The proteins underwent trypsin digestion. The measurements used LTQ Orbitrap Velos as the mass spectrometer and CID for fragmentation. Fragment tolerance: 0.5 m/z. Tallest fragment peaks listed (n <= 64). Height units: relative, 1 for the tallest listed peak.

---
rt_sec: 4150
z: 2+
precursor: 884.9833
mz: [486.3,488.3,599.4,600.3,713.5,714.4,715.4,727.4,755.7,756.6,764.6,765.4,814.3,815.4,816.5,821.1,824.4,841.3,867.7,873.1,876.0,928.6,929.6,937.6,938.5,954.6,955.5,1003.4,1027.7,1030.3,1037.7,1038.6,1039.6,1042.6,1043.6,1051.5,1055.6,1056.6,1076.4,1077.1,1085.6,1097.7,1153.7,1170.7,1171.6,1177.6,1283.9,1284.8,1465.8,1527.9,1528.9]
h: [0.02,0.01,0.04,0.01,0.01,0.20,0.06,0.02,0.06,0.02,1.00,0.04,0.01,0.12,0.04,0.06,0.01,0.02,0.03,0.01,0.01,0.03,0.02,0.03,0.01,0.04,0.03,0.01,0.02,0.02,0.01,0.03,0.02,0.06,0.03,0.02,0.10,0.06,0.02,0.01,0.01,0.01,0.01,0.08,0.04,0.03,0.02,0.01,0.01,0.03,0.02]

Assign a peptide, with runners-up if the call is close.
#1 GAIPFIQNLTPEAIER (0.99)

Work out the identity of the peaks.
y13++ at 764.6, y6 at 714.4, y7 at 815.4, b10 at 1055.6, y10 at 1170.7, y14++ at 821.1, y9 at 1042.6, y6 13C at 715.4, b10 13C at 1056.6, b9 at 954.6, y7 13C at 816.5, y10 13C at 1171.6, b10-NH3 at 1038.6, y13 at 1527.9, y8 at 928.6, y9 13C at 1043.6, b9-NH3 at 937.6, b9 13C at 955.5, b5 at 486.3, y13 13C at 1528.9, y8 13C at 929.6, b10-NH3 13C at 1039.6, b9-NH3 13C at 938.5, y4 at 488.3, b14 at 1465.8

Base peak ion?
m/z 764.6 represents y13++, namely the last 13 residues (PFIQNLTPEAIER), charge 2+.